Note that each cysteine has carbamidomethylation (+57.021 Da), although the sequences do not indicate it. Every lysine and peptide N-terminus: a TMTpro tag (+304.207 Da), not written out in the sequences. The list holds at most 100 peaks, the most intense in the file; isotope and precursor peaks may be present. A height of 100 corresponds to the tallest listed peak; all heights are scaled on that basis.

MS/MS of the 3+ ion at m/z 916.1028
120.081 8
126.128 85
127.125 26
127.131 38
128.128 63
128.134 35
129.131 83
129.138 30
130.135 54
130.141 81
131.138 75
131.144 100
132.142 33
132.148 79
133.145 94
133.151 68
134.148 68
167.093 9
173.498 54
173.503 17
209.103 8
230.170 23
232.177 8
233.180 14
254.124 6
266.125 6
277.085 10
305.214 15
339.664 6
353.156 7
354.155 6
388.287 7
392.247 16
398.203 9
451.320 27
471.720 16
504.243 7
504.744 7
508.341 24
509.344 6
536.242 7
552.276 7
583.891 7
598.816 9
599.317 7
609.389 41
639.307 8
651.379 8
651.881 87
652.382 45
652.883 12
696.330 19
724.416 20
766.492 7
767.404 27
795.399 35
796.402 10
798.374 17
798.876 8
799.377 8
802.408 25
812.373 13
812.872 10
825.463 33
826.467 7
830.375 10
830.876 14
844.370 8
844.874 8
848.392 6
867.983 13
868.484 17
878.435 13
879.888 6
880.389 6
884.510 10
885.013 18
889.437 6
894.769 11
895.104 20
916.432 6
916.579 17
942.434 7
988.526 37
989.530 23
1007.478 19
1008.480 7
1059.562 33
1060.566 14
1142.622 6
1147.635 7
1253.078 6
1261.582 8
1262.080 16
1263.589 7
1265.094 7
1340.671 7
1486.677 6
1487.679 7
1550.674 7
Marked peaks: reporter at 131.14 | reporter at 133.15 | reporter at 126.13 | reporter at 129.13 | reporter at 130.14 | reporter at 132.15 | reporter at 131.14 | reporter at 133.15 | reporter at 134.15 | reporter at 128.13 | reporter at 130.14 | y(3) at 609.39 | reporter at 127.13 | y(6) at 988.53 | reporter at 128.13 | b(5) at 795.40 | reporter at 132.14 | y(7) at 1059.56 | y(5) at 825.46 | reporter at 129.14 | a(5) at 767.40 | y(1) at 451.32 | reporter at 127.13 | y(2) at 508.34 | y(6) isotope at 989.53 | parent-CH4SO³⁺ isotope at 895.10 | y(4) at 724.42 | b(7)-CH4SO at 1007.48 | b(4) at 696.33 | b(1) at 392.25 | tag ion at 305.21 | y(7) isotope at 1060.57 | b(6)-CH4SO at 878.44 | parent-CH4SO³⁺ at 894.77 | b(5) isotope at 796.40 | y(8)²⁺ at 598.82 | b(3) at 639.31 | b(13)²⁺ isotope at 844.87 | immonium F at 120.08 | b(13)²⁺ at 844.37 | y(10) at 1340.67 | b(2) at 552.28 | y(8)²⁺ isotope at 599.32 | y(5) isotope at 826.47 | b(7)-CH4SO isotope at 1008.48 | b(12)-CH4SO isotope at 1487.68 | int. SGHA at 353.16 | b(12) at 1550.67 | b(6) at 942.43 | b(14)²⁺ at 879.89 | int. GHA at 266.13 | y(2) isotope at 509.34 | b(14)²⁺ isotope at 880.39 | b(12)-CH4SO at 1486.68
Best hit: SCSGVM(ox)EFSTSGHAYTDTGK (confident)
Formula: C103[13C]14H182N26[15N]4O41S2
Mass error: -0.2 ppm
Matched intensity: 71%
Protein: Isoform 2 of Non-selective voltage-gated ion channel VDAC3 (Vdac3, Q9R1Z0-2)
Taxon: Rattus norvegicus

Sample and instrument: Sample species: Rattus norvegicus. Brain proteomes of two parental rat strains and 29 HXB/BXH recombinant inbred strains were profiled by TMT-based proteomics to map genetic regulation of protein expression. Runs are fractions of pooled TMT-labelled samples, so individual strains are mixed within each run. Conditions of this sample: material: whole brain. Enzymatic digestion was performed using trypsin. MS instrument: Orbitrap Fusion | fragmentation: HCD.